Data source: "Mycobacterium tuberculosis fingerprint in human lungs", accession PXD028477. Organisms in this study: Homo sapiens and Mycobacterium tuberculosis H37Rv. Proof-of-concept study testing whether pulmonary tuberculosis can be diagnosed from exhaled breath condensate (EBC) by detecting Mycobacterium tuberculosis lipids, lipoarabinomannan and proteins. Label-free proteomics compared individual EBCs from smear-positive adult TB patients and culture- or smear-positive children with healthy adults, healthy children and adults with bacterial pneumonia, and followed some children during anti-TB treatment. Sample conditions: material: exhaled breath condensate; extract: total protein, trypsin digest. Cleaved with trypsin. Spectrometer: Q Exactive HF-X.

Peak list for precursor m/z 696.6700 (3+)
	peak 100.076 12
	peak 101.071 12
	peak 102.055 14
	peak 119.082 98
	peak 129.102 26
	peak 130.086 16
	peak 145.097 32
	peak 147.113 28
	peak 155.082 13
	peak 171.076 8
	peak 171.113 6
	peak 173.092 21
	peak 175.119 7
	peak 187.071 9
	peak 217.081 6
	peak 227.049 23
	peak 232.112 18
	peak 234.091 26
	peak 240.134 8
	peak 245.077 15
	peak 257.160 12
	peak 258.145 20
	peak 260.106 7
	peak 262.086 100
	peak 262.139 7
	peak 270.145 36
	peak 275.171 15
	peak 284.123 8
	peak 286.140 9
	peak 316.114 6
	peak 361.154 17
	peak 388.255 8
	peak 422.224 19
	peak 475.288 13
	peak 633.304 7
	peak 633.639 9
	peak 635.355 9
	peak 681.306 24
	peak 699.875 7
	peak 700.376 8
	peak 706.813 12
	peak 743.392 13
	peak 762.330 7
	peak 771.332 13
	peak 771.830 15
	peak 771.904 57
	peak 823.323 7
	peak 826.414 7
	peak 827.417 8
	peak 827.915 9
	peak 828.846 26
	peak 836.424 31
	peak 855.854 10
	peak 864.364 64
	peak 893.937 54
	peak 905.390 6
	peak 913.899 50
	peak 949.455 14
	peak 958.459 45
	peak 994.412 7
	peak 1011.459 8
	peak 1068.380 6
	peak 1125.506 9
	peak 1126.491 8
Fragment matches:
101.071 imm(Q)
102.055 imm(E)
145.097 a2
155.082 b2-H2O
173.092 b2
175.119 y1
284.123 b3-H2O
422.224 y7²⁺
635.355 y10²⁺
699.875 y11²⁺
700.376 y11²⁺ iso1
743.392 y12²⁺
771.904 y13²⁺
826.414 y7-NH3
827.417 y14-H2O²⁺
827.915 y14-NH3²⁺
836.424 y14²⁺
893.937 y15²⁺
949.455 y16-H2O²⁺
958.459 y16²⁺
What it could be:
#1 ATEDEGSEQK(cam)IPEATNRR [70%]